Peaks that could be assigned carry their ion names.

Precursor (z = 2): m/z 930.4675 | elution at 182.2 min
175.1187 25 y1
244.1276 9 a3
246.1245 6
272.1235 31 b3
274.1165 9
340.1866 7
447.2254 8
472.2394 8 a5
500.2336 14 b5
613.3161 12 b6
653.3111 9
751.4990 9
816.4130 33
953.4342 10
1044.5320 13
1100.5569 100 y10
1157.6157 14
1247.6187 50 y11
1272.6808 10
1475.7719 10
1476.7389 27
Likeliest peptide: GDVIDIFPAESDLEAIR, high
Mods: none; Elemental formula: C82H130N20O29; Protein: UvrABC system protein B (uvrB, P72174); Protein's organism: Pseudomonas aeruginosa; Measured neutral mass: 1858.920 Da; Order not shown by the fragments: G1-V3, I4-D5, P8-I16

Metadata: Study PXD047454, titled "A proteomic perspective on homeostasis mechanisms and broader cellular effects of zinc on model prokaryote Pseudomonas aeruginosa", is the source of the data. Species: Pseudomonas aeruginosa PAO1. The sample: material: cells; medium: M9 minimal medium; time: 16 h (mid-log phase). Protease for the digest: trypsin. Spectrometer: Q Exactive.